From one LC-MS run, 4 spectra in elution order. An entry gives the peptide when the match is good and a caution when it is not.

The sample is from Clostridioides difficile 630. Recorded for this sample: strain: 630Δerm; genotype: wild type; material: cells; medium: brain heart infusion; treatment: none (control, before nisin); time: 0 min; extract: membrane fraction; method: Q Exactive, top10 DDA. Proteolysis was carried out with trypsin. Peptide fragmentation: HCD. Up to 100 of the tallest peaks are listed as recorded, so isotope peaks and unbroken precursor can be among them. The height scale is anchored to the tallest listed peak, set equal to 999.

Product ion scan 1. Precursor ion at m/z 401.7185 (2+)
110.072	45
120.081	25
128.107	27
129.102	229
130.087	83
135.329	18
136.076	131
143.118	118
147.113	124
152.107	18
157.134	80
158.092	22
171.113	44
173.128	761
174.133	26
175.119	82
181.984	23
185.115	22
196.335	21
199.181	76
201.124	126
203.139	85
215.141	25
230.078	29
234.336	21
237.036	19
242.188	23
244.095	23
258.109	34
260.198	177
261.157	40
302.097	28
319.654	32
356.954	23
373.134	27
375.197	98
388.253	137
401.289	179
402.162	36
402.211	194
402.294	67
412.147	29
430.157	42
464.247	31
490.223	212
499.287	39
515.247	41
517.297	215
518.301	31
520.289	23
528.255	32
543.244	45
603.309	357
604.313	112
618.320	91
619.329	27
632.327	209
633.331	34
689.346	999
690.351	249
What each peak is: 129.102 -> y1-H2O, 130.087 -> y1-NH3, 143.118 -> a2, 147.113 -> y1, 171.113 -> b2, 242.188 -> y2-H2O, 258.109 -> int EGA, 260.198 -> y2, 302.097 -> int GDE, 373.134 -> int DEGA, 388.253 -> y4, 499.287 -> y5-H2O, 515.247 -> a6, 517.297 -> y5, 518.301 -> y5 13C, 543.244 -> b6, 632.327 -> y6, 633.331 -> y6 13C, 689.346 -> y7, 690.351 -> y7 13C
Rank 1: LGDEGALK - 0.90
Backbone bonds with an ion: 6 of 7

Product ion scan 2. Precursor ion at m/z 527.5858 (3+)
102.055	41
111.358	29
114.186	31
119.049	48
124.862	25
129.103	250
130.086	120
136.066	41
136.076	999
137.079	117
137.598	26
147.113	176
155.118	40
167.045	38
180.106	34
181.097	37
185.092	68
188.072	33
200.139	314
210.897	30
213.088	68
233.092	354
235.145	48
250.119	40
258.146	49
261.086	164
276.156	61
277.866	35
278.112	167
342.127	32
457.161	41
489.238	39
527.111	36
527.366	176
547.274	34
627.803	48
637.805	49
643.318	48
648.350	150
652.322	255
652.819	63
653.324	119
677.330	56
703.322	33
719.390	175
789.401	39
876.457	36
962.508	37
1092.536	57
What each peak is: nothing assigned
Rank 1: unassigned

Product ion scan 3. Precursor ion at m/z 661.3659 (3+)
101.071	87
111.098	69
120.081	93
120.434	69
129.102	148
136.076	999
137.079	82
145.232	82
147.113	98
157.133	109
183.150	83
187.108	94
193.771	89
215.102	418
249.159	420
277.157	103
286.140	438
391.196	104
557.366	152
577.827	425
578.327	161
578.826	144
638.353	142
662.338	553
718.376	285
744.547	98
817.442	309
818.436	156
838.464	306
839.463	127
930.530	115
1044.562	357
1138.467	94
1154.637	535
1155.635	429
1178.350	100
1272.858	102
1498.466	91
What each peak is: 101.071 -> immonium Q, 129.102 -> y1-H2O, 147.113 -> y1, 187.108 -> a2, 215.102 -> b2, 286.140 -> b3, 557.366 -> y5, 577.827 -> y11++, 578.327 -> y11++ 13C, 578.826 -> y11++ 13C2, 1154.637 -> y11, 1155.635 -> y11 13C
Rank 1: VDALQTSLPDDAAKPTVLK - 0.90
Backbone bonds with an ion: 5 of 18 | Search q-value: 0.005
Probably co-isolated: LYNLVNTQLDK (2+), giving 277.157 -> b2, 391.196 -> b3, 718.376 -> y6, 817.442 -> y7, 818.436 -> b7, 930.530 -> y8, 1044.562 -> y9

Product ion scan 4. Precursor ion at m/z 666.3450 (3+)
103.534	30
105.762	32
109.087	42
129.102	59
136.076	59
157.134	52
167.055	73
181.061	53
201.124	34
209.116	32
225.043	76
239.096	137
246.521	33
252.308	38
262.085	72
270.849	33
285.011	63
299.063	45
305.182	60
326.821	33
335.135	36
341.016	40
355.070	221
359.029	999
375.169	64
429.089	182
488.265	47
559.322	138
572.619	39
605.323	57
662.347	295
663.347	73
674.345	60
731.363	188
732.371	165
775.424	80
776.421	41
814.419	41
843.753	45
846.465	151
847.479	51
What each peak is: nothing assigned
Rank 1: unidentified